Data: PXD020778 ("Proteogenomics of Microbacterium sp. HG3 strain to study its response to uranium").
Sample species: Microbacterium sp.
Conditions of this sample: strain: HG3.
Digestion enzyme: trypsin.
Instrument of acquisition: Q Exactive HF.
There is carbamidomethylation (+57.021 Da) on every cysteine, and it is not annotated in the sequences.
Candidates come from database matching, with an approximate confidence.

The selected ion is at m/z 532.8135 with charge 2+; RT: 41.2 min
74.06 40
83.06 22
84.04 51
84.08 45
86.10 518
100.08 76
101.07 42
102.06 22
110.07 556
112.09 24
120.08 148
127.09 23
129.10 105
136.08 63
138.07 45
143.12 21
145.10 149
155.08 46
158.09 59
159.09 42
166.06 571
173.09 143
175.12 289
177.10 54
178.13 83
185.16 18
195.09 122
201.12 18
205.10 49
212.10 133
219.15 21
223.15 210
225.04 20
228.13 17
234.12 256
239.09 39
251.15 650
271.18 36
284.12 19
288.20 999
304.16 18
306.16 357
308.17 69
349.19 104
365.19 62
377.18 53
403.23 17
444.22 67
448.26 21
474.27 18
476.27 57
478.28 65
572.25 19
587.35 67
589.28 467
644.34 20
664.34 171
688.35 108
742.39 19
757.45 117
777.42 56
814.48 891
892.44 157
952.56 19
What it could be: {"IHGGLLADLR": 0.99}
Modifications: none
Molecular formula: C47H81N15O13
Monoisotopic mass: 1063.6138 Da
Precursor mass error: -1.3 ppm
Intensity explained: 55%
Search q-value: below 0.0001
Stretches of unproven order: none
Peak assignments:
- imm L/I, 86.10
- imm H, 110.07
- imm R-NH3, 112.09
- y1-NH3, 158.09
- y1, 175.12
- int. HG, 195.09
- a2, 223.15
- int. GGL, 228.13
- b2, 251.15
- y2-NH3, 271.18
- y2, 288.20
- b3, 308.17
- b4, 365.19
- y3, 403.23
- y4, 474.27
- y9++, 476.27
- b5, 478.28
- y5, 587.35
- y7, 757.45
- b8, 777.42
- y8, 814.48
Probably co-isolated: ATGFVPADMR, charge 2, m/z 532.76; its peaks: b2 173.09, y2 306.16, b4 377.18, y5 589.28, y6 688.35, y8 892.44